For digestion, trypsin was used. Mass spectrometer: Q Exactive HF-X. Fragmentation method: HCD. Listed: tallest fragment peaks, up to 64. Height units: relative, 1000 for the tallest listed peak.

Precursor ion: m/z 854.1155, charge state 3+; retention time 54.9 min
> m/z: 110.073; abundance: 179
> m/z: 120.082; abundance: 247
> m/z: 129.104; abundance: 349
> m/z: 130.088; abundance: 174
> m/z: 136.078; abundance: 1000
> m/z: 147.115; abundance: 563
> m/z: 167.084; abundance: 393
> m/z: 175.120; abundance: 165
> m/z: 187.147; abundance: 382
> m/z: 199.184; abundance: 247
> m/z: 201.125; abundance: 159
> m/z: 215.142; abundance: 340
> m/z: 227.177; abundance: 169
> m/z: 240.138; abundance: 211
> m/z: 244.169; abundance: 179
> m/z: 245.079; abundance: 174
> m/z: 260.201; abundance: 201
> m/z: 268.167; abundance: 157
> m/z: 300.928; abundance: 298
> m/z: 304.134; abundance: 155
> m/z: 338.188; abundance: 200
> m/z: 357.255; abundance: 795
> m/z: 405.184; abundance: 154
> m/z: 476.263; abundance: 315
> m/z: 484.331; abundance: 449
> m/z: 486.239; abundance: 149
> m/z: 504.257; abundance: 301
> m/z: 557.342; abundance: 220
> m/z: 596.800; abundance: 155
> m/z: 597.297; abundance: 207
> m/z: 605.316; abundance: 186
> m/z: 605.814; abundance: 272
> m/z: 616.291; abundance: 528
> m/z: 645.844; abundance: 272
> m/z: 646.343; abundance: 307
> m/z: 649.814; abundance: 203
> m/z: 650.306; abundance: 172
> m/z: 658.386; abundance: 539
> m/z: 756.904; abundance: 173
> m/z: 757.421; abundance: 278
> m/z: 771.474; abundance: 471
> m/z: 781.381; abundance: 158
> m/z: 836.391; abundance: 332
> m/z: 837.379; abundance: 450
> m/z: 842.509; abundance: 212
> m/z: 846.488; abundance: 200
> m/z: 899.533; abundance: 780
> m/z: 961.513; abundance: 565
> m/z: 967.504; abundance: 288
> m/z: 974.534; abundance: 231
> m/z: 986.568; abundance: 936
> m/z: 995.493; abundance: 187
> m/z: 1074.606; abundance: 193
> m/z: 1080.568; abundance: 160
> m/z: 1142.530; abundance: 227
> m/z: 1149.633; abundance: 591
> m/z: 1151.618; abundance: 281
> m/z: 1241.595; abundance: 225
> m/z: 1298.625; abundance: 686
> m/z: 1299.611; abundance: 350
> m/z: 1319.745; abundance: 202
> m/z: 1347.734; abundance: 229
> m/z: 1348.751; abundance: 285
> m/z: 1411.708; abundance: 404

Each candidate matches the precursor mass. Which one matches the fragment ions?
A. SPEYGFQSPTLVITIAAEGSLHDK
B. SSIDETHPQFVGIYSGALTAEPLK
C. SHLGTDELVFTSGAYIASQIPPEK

Answer: B
Looking at matched b and y ions, we get 1 for A, 15 for B and 2 for C.

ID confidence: 99%
Labelled peaks: y1 147.115, y2 260.201, y3 357.255, y5 557.342, y6 658.386, y7 771.474, y8 842.509, y9 899.533, y10 986.568, y11 1149.633, y13 1319.745, b10 1142.530, b11 1241.595, b12 1298.625, b12++ 649.814, b13 1411.708, y1-H2O 129.104, y1-NH3 130.088, internal LT-CO 187.147, internal SI 201.125, internal LT 215.142, internal DE 245.079, imm H 110.073, imm F 120.082, imm Y 136.078